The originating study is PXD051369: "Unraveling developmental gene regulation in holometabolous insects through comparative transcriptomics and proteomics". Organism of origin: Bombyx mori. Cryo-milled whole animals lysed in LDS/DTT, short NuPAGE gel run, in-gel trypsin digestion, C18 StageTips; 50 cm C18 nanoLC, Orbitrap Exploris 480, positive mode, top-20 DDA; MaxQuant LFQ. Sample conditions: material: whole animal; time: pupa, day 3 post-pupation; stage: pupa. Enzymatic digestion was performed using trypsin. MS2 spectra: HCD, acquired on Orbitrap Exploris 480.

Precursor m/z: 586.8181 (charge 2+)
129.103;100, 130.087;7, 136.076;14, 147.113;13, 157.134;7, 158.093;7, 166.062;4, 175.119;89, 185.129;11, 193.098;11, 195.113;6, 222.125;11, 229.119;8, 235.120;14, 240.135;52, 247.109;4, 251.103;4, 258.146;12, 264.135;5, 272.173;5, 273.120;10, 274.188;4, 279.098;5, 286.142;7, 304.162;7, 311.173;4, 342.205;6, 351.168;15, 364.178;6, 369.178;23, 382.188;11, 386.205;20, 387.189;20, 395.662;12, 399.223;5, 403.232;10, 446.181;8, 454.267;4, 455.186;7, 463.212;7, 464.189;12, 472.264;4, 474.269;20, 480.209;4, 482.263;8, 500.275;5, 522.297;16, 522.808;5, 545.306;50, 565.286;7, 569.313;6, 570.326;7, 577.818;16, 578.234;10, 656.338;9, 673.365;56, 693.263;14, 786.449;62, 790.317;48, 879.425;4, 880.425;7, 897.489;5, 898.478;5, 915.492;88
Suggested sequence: EKELQAAVER
Assignment confidence: 99%
Next best: none
Mods: none; Formula: C49H85N15O18; Monoisotopic mass: 1171.6197 Da; Bonds covered: 9 of 9; Neutral mass: 1171.622 Da; Residues the ladder does not order: none
Identified fragments:
y(1)-NH3 158.093
y(1) 175.119
internal VE 229.119
b(2)-H2O 240.135
b(2) 258.146
y(2) 304.162
b(3)-H2O 369.178
y(3)-NH3 386.205
b(3) 387.189
y(3) 403.232
y(4) 474.269
b(4)-H2O 482.263
b(4) 500.275
y(9)(2+) 522.297
y(5) 545.306
precursor-H2O(2+) 577.818
y(6)-NH3 656.338
y(6) 673.365
y(7) 786.449
y(8)-H2O 897.489
y(8) 915.492